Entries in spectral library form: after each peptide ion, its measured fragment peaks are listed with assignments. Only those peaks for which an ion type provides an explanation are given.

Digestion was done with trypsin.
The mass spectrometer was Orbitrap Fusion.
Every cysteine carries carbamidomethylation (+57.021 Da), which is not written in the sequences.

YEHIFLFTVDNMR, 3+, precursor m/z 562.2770
1124.55=8 y9-H2O, 977.48=2 y8-H2O, 882.41=7 y7, 864.40=7 y7-H2O, 803.41=13 b6, 775.42=3 a6, 735.34=49 y6, 690.32=33 b5, 662.33=13 a5, 634.30=51 y5,
543.26=24 b4, 535.23=76 y4, 527.26=5 internal EHIF, 518.20=6 y4-NH3, 515.26=7 a4, 430.17=53 b3, 420.20=50 y3, 412.16=7 b3-H2O, 403.18=9 y3-NH3, 398.22=7 internal HIF,
329.14=3 internal VDN, 306.16=8 y2, 289.13=7 y2-NH3, 267.11=10 internal EH, 265.12=2 a2, 261.16=9 internal IF, 251.15=10 internal HI, 249.12=2 internal FT, 249.10=5 internal EH-H2O, 233.16=17 internal IF-CO,
231.11=3 internal FT-H2O, 230.08=8 internal DN, 223.15=13 internal HI-CO, 221.13=4 internal FT-CO, 201.12=3 internal TV, 183.11=2 internal TV-H2O, 175.12=20 y1, 173.13=20 internal TV-CO, 158.09=3 y1-NH3, 136.08=16 Imm-Y,
120.08=100 Imm-F
Assignment confidence: 0.99